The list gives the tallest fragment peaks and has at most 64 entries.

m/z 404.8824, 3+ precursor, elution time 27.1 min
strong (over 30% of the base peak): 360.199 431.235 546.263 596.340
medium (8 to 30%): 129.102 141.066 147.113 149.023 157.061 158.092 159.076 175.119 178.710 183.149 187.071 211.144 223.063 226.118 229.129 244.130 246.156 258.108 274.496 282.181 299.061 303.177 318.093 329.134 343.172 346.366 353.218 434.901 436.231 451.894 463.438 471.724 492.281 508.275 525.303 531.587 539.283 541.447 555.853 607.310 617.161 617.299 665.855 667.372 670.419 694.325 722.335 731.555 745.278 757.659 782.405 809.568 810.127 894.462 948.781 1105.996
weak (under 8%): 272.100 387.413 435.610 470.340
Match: DKPLAAADAGGAR
Confidence: very strong
PTMs: none; Calculated monoisotopic mass: 1211.6258 Da; Explained intensity: 57%; Source protein: Uncharacterized protein (CHLRE_09g396438v5, A0A2K3DEL6); Residues: 1353-1365; Organism: Chlamydomonas reinhardtii; Stretches of unproven order: D1-K2, P3-A5
Fragment ions:
158.092: y1-NH3
159.076: internal AD-CO
175.119: y1
183.149: internal PL-CO
187.071: internal AD
211.144: internal PL
226.118: b2-H2O
229.129: y2-NH3
244.130: b2
246.156: y2
258.108: internal AAD
282.181: internal PLA
303.177: y3
343.172: y4-NH3
353.218: internal PLAA
360.199: y4
431.235: y5
508.275: b5-NH3
525.303: b5
539.283: internal PLAAAD
546.263: y6
596.340: b6
617.299: y7
667.372: b7
782.405: b8
Another precursor seems to contribute: SDDPTFK, 2+, precursor 405.19. Ions: y1 147.113, b3 318.093, y4 492.281, y5 607.310, y6 722.335

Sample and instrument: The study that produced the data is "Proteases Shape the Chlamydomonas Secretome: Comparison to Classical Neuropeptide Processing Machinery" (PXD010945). The sample was taken from Chlamydomonas reinhardtii. The sample: material: soluble secretome of mating gametes; extract: SDS-PAGE gel slice, tryptic digest. The proteins had been digested by trypsin. Instrument = Orbitrap Fusion.